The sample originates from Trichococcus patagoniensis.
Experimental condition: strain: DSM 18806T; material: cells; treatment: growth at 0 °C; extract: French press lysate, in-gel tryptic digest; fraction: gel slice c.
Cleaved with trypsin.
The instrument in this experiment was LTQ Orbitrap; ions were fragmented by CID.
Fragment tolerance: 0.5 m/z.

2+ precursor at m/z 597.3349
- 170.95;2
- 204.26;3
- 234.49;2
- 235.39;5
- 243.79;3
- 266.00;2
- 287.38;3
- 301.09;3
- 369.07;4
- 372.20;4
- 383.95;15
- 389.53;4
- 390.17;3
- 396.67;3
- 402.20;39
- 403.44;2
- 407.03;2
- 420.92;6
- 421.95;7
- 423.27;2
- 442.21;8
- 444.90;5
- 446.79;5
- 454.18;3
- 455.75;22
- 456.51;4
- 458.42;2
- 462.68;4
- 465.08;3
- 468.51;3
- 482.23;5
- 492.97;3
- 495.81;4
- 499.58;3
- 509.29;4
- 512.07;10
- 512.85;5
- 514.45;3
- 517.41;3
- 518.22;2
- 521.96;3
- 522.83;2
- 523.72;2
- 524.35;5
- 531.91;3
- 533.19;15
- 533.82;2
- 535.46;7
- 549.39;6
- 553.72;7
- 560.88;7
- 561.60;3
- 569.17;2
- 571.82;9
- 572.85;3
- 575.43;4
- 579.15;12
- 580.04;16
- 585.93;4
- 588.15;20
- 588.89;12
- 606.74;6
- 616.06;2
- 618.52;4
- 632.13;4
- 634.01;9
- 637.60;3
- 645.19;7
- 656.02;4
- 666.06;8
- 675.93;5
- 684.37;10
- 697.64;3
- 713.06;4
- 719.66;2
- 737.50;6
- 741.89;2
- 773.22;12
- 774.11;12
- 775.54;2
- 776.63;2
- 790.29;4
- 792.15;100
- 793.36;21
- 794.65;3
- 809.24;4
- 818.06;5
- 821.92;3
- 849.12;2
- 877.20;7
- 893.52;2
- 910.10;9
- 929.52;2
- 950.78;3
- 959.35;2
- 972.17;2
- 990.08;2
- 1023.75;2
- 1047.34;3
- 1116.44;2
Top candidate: GLLHKQDPTGK
Match confidence: high
Modifications: none
Calculated mass: 1192.6564 Da
Precursor error: -1.0 ppm
Intensity explained: 39%
Cleavages seen: 6 of 10
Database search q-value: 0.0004
Precursor neutral mass: 1192.655 Da
Fragment matches: b7 792.15, y4 402.20, y8^2 455.75, p-H2O^2 588.15, y4-H2O 383.95, b7-H2O 774.11, y7 773.22, y9^2 512.07, y8 910.10, y6 645.19, b10 1047.34, b2 170.95, b3-H2O 266.00